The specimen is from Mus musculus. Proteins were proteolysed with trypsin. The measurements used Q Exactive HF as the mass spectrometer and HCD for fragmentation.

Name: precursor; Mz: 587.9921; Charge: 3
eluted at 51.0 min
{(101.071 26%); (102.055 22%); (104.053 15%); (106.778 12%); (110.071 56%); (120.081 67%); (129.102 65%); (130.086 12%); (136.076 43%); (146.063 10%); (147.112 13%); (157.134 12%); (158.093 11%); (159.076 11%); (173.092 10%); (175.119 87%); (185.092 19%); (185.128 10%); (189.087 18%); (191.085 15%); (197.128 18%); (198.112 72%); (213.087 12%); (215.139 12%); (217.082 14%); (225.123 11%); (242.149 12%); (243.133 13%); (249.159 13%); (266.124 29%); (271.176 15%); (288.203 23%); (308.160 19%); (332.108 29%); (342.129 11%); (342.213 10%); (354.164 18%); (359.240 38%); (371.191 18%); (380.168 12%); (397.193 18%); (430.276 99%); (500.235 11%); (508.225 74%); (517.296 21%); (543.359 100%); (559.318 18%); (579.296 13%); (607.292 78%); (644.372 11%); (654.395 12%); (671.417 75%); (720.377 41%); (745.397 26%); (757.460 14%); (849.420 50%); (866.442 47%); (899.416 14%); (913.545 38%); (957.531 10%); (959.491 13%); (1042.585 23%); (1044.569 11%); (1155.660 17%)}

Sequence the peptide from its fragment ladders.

The precursor is at m/z 587.9921, its charge is 3+, and its neutral mass is 1760.954 Da.

Beginning at water plus a proton (19.018), read the y ions from the C-terminus:
y1 175.119: +156.101 = R
y2 288.203: +113.084 = L/I
y3 359.240: +71.037 = A
y4 430.276: +71.036 = A
y5 543.359: +113.083 = L/I
y6 671.417: +128.058 = Q
y 913.545: +242.128 = a gap (could be E + L/I, or K + N, in either order)
y 1042.585: +129.040 = E
How far from the last y ion to MH+? 719.38 = a stretch that the mass alone does not identify

b-ion series, N-terminus onward, starting at 1.007 (a proton):
b2 266.124: +265.117 = a gap (could be H + Q, in either order)
b3 380.168: +114.044 = N
b4 508.225: +128.057 = Q
b5 607.292: +99.067 = V
b6 720.377: +113.085 = L/I
b7 849.420: +129.043 = E

So far the sequence reads {265.117}NQVLE{242.128}QLAALR, with masses in place of the unread parts. Mass does not tell L from I, so L stands for either.

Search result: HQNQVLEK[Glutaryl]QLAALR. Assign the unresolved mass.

Gap 265.117 -> HQ (265.117)
Gap 242.128 -> K[Glutaryl] (242.127)
The whole peptide comes to 1760.953 Da, against 1760.954 measured.

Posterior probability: 90%
Annotated peaks: 101.071 = immonium Q, 102.055 = immonium E, 110.071 = immonium H, 157.134 = int LA-CO, 158.093 = y1-NH3+, 175.119 = y1+, 185.128 = int LA, 215.139 = int LE-CO, 225.123 = int LE-H2O, 242.149 = int QL, 243.133 = int LE, 266.124 = b2+, 271.176 = y2-NH3+, 288.203 = y2+, 342.213 = y3-NH3+, 359.240 = y3+, 371.191 = int K[Glutaryl]Q, 380.168 = b3+, 430.276 = y4+, 500.235 = int EK[Glutaryl]Q, 508.225 = b4+, 543.359 = y5+, 579.296 = a5+, 607.292 = b5+, 654.395 = y6-NH3+, 671.417 = y6+, 720.377 = b6+, 849.420 = b7+, 913.545 = y7+, 1042.585 = y8+